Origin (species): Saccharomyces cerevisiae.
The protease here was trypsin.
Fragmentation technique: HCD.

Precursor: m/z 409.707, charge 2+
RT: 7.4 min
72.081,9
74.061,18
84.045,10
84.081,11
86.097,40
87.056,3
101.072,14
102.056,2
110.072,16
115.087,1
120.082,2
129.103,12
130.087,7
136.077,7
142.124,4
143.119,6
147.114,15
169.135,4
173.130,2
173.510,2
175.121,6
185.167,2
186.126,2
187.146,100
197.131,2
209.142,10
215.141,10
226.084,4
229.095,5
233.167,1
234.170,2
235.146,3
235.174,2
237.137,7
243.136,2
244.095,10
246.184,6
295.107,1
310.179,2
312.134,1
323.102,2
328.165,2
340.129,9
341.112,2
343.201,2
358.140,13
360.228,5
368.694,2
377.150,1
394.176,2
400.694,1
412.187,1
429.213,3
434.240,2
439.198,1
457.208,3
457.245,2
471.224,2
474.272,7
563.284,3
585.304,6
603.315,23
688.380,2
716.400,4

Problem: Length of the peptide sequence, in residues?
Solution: Number of residues: 7.

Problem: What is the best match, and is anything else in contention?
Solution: SQQDNVK
P(correct): 95%

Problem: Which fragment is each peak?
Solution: y1 147.114; y2 246.184; y3 360.228; y5 603.315; y1-H2O 129.103; y1-NH3 130.087; y3-NH3 343.201; y4-H2O 457.245; y5-H2O 585.304; prec-H2O^2+ 400.694; Imm-V 72.081; Imm-Q-NH3 84.045; Imm-K-NH3 84.081; Imm-N 87.056; Imm-Q 101.072